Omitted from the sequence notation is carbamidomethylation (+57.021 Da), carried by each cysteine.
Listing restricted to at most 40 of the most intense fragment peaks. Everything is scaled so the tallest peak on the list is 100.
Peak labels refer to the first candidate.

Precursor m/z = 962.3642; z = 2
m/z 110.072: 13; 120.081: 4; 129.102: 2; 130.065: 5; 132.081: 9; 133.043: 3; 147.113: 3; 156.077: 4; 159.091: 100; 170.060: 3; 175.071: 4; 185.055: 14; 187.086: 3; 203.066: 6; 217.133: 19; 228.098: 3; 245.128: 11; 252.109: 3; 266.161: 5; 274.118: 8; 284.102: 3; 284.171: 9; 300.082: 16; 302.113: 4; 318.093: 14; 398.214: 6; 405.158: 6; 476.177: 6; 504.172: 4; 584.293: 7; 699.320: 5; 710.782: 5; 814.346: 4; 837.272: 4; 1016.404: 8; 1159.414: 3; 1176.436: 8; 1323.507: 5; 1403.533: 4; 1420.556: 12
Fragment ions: 159.09 [imm(W)]; 217.13 [int(PF-CO)]; 300.08 [b3-H2O+]; 185.06 [b2-H2O+]; 318.09 [b3+]; 110.07 [imm(H)]; 1420.56 [y11+]; 245.13 [int(PF)]; 284.17 [y2+]; 274.12 [int(DW-CO)]; 1016.40 [y8+]; 1176.44 [y9+]; 584.29 [y4+]; 476.18 [a4+]; 203.07 [b2+]; 398.21 [y3+]; 405.16 [int(PFC)]; 266.16 [y2-H2O+]; 1323.51 [y10+]; 710.78 [y11++]; 699.32 [y5+]; 504.17 [b4+]; 175.07 [a2+]; 1403.53 [y11-NH3+]; 814.35 [y6+]; 302.11 [int(DW)]; 120.08 [imm(F)]; 252.11 [int(NH)]; 147.11 [y1+]; 1159.41 [y9-NH3+]; 133.04 [imm(C(cam))]; 129.10 [y1-H2O+]
Sequences that fit:
#1 DSDWPFCSDDDWNHK (99%)
Modified residues: only the fixed ones
Bond coverage: 12 of 14
Protein: Fibrinogen alpha chain (Fga, E9PV24)
Residues: 50-64
Species: Mus musculus
Neutral mass: 1922.714 Da
Residues whose order the peaks leave open: D1-S2, S8-D9

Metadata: The sample was sourced from Mus musculus. The study used heparin affinity proteomics to identify heparin-binding proteins in pancreas and plasma of normal mice and mice with caerulein-induced acute pancreatitis. This dataset covers the heparin-bound fraction of plasma from normal mice and mice with acute pancreatitis. Citrated plasma diluted, heparin affinity chromatography, 2 M NaCl eluate adsorbed on StrataClean beads, on-bead trypsin digestion, yeast enolase spike; nanoLC C18 2 h gradient, Q Exactive top10 data-dependent acquisition, Top3 label-free quantification. The proteins were cleaved with trypsin. Acquired on Q Exactive.